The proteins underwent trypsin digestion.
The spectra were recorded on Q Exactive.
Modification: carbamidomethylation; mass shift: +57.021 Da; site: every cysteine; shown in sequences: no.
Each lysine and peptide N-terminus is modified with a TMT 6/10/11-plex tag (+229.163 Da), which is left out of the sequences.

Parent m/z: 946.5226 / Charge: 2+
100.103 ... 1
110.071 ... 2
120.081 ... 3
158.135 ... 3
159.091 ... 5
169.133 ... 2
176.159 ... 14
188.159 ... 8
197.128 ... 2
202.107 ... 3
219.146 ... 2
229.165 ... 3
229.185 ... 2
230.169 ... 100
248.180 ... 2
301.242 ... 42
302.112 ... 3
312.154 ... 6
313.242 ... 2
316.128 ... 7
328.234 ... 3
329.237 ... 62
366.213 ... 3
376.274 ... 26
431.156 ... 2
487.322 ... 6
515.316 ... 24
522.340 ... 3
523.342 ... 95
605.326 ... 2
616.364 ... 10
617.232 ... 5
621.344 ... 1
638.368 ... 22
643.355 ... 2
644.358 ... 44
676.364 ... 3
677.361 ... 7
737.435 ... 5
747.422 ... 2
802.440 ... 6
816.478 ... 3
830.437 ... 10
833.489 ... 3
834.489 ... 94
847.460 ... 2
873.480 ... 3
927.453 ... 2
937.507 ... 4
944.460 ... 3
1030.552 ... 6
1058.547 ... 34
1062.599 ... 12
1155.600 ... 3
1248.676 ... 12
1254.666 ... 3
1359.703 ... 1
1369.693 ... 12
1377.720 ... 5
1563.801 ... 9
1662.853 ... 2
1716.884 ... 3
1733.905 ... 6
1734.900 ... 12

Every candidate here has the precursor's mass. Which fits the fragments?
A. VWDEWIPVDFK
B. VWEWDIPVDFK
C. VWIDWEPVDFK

Candidate B, VWEWDIPVDFK.

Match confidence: near certain, 99%
Ion assignments: intact tag (230.17); y2 (523.34); y5 (834.49); b1 (329.24); b3 (644.36); a1 (301.24); b6 (1058.55); y1 (376.27); b2 (515.32); y3 (638.37); b9 (1369.69); y7 (1062.60); y8 (1248.68); b4 (830.44); a3 (616.36); y10 (1563.80); int WE (316.13); int PVD (312.15); a4 (802.44); a6 (1030.55); a2 (487.32); int WEWD (617.23); W immonium (159.09); y4 (737.44); y9 (1377.72); p-H2O++ (937.51); F immonium (120.08); b8 (1254.67); int WD (302.11); y5-H2O (816.48); b7 (1155.60); int EWD (431.16); int PV-CO (169.13); b5-H2O (927.45); int PV (197.13); y3-NH3 (621.34); y9-H2O (1359.70)